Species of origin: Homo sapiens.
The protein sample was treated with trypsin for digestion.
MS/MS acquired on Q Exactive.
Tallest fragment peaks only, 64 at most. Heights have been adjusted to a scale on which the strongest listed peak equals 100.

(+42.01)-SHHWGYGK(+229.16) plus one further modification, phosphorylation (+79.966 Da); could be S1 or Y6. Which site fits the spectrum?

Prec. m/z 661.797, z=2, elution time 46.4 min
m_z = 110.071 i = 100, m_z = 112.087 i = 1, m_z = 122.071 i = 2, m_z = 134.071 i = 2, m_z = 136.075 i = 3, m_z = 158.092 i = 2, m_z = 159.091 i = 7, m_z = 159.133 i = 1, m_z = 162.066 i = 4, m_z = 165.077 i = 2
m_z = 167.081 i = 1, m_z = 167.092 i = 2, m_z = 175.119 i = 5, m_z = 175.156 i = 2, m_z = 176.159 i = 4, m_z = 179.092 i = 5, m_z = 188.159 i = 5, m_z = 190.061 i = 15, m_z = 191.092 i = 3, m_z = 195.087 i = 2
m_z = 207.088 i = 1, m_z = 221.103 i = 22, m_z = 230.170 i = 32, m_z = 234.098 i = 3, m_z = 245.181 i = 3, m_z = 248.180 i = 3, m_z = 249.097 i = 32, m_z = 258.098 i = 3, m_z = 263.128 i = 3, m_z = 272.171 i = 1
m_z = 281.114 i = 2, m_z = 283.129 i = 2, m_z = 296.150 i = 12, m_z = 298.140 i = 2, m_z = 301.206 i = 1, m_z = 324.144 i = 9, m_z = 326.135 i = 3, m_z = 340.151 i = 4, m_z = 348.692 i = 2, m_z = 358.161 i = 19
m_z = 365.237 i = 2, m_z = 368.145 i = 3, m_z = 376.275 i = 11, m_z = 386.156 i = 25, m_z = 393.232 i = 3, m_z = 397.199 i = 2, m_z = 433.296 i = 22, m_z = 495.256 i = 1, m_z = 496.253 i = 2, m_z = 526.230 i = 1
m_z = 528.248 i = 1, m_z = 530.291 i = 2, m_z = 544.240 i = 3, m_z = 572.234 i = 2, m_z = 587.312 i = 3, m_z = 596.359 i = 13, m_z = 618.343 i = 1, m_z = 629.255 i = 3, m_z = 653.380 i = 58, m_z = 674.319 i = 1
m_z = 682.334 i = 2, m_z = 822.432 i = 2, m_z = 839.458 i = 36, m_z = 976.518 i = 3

Take y3 at 596.359, y4 at 653.380 and y5 at 839.458: this evidence fits S1 and not Y6. (+42.01)-S(+79.97)HHWGYGK(+229.16), with S1 as the site.

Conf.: near certain
Matched peaks: 376.275: y1 +K(+229.16), 433.296: y2 +G, 596.359: y3 +Y, 653.380: y4 +G, 839.458: y5 +W, 976.518: y6 +H, 822.432: y5-NH3, 249.097: b2-H3PO4, 386.156: b3-H3PO4, 572.234: b4-H3PO4, 629.255: b5-H3PO4, 296.150: int HW-CO, 324.144: int HW, 110.071: H immonium, 136.075: Y immonium, 159.091: W immonium, 230.170: tag ion